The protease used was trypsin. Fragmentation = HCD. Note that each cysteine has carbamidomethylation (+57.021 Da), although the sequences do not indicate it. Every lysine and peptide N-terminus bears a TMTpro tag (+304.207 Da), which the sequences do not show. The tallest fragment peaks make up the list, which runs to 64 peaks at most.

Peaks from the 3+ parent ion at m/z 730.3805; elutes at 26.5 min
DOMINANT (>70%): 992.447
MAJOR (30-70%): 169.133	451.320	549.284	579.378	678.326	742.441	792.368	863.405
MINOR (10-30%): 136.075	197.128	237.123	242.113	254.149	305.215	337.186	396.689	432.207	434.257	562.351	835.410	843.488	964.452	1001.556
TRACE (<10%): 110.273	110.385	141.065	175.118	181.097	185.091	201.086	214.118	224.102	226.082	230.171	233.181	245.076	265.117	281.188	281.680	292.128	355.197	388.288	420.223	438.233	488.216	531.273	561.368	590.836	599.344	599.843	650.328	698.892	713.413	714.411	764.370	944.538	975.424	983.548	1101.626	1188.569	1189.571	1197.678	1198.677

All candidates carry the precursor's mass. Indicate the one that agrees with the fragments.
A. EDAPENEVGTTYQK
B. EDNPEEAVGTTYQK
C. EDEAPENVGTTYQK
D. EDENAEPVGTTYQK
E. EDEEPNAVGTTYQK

Candidate D: EDENAEPVGTTYQK.

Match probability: 99%
Matched peaks: 136.075 is imm. Y | 169.133 is internal-PV-CO | 197.128 is internal-PV | 201.086 is internal-AE | 237.123 is internal-TY-CO | 245.076 is internal-DE | 254.149 is internal-PVG | 265.117 is internal-TY | 281.680 is y2-NH3(2+) | 292.128 is internal-YQ | 305.215 is intact tag | 355.197 is internal-PVGT | 434.257 is b1 | 451.320 is y1 | 531.273 is b2-H2O | 549.284 is b2 | 561.368 is y2-H2O | 562.351 is y2-NH3 | 579.378 is y2 | 590.836 is y8-NH3(2+) | 599.344 is y8(2+) | 650.328 is a3 | 678.326 is b3 | 742.441 is y3 | 764.370 is a4 | 792.368 is b4 | 835.410 is a5 | 843.488 is y4 | 863.405 is b5 | 944.538 is y5 | 964.452 is a6 | 975.424 is b6-NH3 | 983.548 is y6-H2O | 992.447 is b6 | 1001.556 is y6 | 1188.569 is b8 | 1189.571 is b8 isotope | 1197.678 is y8